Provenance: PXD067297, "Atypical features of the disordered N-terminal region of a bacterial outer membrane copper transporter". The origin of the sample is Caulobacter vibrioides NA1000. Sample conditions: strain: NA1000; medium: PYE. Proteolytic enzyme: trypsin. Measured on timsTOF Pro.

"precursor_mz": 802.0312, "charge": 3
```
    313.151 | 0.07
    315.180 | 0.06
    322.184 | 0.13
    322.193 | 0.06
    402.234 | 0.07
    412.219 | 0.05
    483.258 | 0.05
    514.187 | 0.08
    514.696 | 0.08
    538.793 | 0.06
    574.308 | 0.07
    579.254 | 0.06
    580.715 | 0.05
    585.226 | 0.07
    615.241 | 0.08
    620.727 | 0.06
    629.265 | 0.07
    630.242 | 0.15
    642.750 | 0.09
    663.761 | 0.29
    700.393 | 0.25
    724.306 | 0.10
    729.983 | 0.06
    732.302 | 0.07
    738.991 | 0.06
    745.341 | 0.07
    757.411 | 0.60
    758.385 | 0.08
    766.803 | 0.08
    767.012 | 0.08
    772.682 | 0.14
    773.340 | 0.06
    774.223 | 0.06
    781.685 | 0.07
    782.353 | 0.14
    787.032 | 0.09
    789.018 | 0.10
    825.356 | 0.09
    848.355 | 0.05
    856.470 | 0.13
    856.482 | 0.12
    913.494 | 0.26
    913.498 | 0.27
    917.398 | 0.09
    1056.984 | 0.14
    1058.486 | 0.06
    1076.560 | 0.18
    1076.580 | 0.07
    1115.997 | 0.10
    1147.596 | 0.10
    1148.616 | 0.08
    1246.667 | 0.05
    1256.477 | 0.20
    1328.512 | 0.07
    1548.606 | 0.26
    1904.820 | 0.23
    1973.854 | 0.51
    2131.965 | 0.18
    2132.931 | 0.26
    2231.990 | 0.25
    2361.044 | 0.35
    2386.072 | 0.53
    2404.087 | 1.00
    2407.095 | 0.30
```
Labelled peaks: y5(2+) (322.184); y6 +G (700.393); y7 +G (757.411); y8 +V (856.482); y9 +G (913.498); y10 +Y (1076.560); y10(2+) (538.793); y11 +A (1147.596); y11(2+) (574.308); y12 +V (1246.667); y22 (2231.990); b16 (1548.606); y21-H2O(2+) (1056.984); b4-H2O (313.151); b5-H2O (412.219); b6-H2O (483.258); precursor (2404.087)
Candidate sequences:
1) TATGVAATQDGM(+15.99)VAYGVGGALFHR with a calcium ion in place of two protons (+37.947 Da); the site is not settled (0.40)